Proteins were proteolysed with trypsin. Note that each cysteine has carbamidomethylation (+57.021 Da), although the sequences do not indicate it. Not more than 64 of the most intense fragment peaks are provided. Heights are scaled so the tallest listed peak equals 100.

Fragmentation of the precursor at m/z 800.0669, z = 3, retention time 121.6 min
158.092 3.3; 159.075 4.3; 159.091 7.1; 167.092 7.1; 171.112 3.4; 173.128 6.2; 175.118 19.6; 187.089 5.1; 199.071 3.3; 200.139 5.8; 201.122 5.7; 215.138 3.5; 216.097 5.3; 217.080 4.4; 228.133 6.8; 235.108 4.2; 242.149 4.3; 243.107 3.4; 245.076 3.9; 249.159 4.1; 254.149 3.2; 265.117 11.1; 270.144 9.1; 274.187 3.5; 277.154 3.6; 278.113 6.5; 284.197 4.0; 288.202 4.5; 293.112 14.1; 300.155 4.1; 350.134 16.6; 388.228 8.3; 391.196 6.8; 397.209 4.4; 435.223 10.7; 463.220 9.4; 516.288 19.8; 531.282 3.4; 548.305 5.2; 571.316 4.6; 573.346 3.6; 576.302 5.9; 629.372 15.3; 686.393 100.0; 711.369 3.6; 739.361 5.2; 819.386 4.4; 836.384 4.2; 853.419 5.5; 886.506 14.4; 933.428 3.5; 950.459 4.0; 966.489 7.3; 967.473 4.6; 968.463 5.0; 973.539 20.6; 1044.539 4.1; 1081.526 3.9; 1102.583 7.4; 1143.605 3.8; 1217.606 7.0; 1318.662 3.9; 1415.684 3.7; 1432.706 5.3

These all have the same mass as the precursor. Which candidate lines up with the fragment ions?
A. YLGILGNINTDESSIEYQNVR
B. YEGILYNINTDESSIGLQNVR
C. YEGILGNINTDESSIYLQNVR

Final answer: B, YEGILYNINTDESSIGLQNVR. Matched b and y ions by option: 5 for A, 18 for B and 9 for C.

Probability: 99%
Annotation: 158.09 = y1-NH3, 171.11 = internal-GI, 173.13 = internal-SI-CO, 175.12 = y1, 199.07 = internal-TD-H2O, 200.14 = internal-NI-CO, 201.12 = internal-SI, 216.10 = internal-NT, 217.08 = internal-TD, 228.13 = internal-NI, 242.15 = internal-LQ, 243.11 = internal-QN, 245.08 = internal-DE, 249.16 = internal-LY-CO, 265.12 = a2, 274.19 = y2, 277.15 = internal-LY, 278.11 = internal-YN, 284.20 = internal-GIL, 293.11 = b2, 300.16 = internal-EGI, 350.13 = b3, 388.23 = y3, 391.20 = internal-LYN, 435.22 = a4, 463.22 = b4, 516.29 = y4, 548.31 = a5, 576.30 = b5, 629.37 = y5, 686.39 = y6, 711.37 = a6, 739.36 = b6, 836.38 = b7-NH3, 886.51 = y8, 966.49 = b8, 973.54 = y9, 1044.54 = y19-H2O++, 1102.58 = y10, 1217.61 = y11, 1318.66 = y12, 1415.68 = y13-NH3, 1432.71 = y13